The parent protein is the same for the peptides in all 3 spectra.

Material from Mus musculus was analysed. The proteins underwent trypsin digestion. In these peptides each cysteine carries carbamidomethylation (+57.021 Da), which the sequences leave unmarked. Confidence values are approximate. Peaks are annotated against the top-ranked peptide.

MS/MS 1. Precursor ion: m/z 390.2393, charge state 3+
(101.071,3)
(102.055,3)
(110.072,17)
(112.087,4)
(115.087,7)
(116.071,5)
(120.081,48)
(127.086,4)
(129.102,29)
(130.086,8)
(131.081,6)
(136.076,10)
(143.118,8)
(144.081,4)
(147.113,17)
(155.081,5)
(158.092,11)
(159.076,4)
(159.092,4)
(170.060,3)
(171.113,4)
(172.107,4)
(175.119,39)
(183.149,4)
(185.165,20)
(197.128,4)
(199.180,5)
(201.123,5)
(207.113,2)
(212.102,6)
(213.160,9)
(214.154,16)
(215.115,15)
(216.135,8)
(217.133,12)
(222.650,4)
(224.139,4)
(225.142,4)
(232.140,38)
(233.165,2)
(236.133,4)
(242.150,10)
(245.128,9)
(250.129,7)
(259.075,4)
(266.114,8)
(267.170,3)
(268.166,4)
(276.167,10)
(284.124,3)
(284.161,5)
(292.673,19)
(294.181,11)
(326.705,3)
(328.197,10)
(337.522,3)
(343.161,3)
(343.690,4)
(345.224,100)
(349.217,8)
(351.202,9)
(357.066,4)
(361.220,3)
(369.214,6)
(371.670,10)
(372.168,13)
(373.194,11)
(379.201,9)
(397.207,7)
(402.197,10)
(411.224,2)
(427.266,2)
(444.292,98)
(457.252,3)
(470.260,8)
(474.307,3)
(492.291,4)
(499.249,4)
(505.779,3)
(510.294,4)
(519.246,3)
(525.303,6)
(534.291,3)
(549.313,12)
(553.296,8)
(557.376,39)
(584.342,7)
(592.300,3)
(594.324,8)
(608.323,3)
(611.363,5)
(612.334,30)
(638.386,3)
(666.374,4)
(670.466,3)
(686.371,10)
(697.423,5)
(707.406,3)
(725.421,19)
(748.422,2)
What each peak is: immonium E (102.055), immonium R-NH3 (112.087), GP-CO internal (127.086), LG-CO internal (143.118), GP internal (155.081), y1-NH3 (158.092), LG internal (171.113), y1 (175.119), LV-CO internal (185.165), LV internal (213.160), y2-NH3 (215.115), b2 (216.135), y4++ (222.650), y2 (232.140), b5++ (250.129), EGP-H2O internal (266.114), GPL internal (268.166), EGP internal (284.124), y3-NH3 (328.197), y3 (345.224), EGPL internal (397.207), b4 (402.197), y4-NH3 (427.266), y4 (444.292), b5 (499.249), y5 (557.376), a6 (584.342), b6-H2O (594.324), b6 (612.334), y6 (670.466), a7 (697.423), b7-H2O (707.406), b7 (725.421)
Matches:
- SKEGPLLVLGR [98%]

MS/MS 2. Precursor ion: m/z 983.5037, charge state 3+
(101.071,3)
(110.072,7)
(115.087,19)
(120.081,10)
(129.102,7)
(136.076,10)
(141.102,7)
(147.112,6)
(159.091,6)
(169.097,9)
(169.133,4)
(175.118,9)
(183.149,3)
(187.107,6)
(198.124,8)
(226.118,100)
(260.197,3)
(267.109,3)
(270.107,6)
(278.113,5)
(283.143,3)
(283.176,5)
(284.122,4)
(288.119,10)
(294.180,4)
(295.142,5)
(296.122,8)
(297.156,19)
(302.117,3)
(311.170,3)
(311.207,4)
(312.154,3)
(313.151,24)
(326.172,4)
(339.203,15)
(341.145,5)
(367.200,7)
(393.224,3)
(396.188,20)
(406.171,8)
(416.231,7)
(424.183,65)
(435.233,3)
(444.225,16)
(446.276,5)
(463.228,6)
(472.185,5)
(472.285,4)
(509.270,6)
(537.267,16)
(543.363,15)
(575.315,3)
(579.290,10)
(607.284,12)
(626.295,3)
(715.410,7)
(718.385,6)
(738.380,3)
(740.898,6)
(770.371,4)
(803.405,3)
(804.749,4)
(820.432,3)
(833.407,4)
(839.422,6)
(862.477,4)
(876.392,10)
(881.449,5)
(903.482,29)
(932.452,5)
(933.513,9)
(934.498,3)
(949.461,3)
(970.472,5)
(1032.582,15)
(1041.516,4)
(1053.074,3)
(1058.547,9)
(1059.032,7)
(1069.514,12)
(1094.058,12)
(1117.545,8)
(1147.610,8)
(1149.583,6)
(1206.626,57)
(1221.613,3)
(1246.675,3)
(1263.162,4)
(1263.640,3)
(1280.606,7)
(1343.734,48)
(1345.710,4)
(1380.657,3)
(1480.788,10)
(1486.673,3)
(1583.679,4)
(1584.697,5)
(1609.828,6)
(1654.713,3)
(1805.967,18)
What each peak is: immonium Q (101.071), immonium H (110.072), immonium F (120.081), immonium Y (136.076), y1 (175.118), PQ-CO internal (198.124), PQ internal (226.118), EH internal (267.109), b3-H2O (278.113), SPQ-H2O internal (295.142), b3 (296.122), PQA internal (297.156), PVD internal (312.154), SPQ internal (313.151), PVE internal (326.172), PQL internal (339.203), a4 (396.188), b4-H2O (406.171), b4 (424.183), PQAF internal (444.225), PVEH internal (463.228), a5 (509.270), b5 (537.267), y5 (543.363), PQAFY internal (607.284), y7 (715.410), y14++ (740.898), b8 (833.407), y8 (862.477), y17++ (903.482), y9 (933.513), y10 (1032.582), y19++ (1058.547), y20++ (1094.058), b20++ (1117.545), y11 (1147.610), y21-NH3++ (1149.583), y22++ (1206.626), y12 (1246.675), y23++ (1263.162), y13 (1343.734), y14 (1480.788), y15 (1609.828), y17 (1805.967)
Matches:
- (pyro)-QSPQLPQAFYPVEHPVDVAFGDILAAR [99%]

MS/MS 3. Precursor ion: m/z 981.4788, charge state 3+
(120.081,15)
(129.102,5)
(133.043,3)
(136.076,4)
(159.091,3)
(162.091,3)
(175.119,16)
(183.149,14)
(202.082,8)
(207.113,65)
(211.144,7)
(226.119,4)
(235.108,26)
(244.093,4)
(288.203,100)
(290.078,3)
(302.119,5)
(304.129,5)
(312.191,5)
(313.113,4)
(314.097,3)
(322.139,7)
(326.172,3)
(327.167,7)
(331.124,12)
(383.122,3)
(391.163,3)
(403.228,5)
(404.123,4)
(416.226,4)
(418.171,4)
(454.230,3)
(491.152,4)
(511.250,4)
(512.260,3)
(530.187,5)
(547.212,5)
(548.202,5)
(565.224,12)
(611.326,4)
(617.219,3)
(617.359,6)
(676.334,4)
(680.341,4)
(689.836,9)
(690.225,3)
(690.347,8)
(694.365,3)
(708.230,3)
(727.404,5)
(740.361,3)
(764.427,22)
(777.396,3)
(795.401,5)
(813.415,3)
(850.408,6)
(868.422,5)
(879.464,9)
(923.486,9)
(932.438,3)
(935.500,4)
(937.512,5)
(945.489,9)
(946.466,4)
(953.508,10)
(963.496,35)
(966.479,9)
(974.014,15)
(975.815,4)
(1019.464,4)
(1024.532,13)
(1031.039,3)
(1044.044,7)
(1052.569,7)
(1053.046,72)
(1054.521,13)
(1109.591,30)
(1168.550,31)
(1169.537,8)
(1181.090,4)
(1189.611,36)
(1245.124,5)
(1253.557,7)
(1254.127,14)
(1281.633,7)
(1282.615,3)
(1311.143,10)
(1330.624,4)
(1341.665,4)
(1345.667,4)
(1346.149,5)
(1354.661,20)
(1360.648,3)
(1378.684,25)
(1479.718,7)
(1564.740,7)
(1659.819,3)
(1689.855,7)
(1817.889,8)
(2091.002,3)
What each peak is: immonium F (120.081), immonium C(cam) (133.043), y1 (175.119), PI-CO internal (183.149), SN internal (202.082), a2 (207.113), PI internal (211.144), b2 (235.108), NE internal (244.093), y2 (288.203), EC internal (290.078), b3-H2O (304.129), PIT internal (312.191), SNE-H2O internal (313.113), b3 (322.139), PID internal (326.172), SNE internal (331.124), y3 (403.228), NEC internal (404.123), GTTR internal (416.226), b4-H2O (418.171), SNEC internal (491.152), b5-H2O (547.212), b5-NH3 (548.202), b5 (565.224), y5 (617.359), y12++ (689.836), b6-NH3 (708.230), y13++ (740.361), y6 (764.427), y7 (879.464), y16++ (923.486), y8 (966.479), y17++ (974.014), p-NH3+++ (975.815), y18++ (1024.532), y19-H2O++ (1044.044), y19++ (1053.046), y20++ (1109.591), y10 (1168.550), y21-NH3++ (1181.090), y21++ (1189.611), y22-H2O++ (1245.124), b11 (1253.557), y22++ (1254.127), y11 (1281.633), y23++ (1311.143), y24-H2O++ (1345.667), y24-NH3++ (1346.149), y24++ (1354.661), y12 (1378.684), y13 (1479.718), b14 (1564.740), y15 (1689.855)
Matches:
- SFSNECLGTTRPITPIDSSDFTLDIR [99%]

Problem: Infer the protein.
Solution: Peptidyl-glycine alpha-amidating monooxygenase (Pam, P97467).

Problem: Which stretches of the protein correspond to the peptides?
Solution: SFSNECLGTTRPITPIDSSDFTLDIR (41-66), QSPQLPQAFYPVEHPVDVAFGDILAAR (265-291), SKEGPLLVLGR (612-622).

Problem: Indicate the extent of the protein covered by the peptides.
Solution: Of 979 residues, they cover 64 (7%).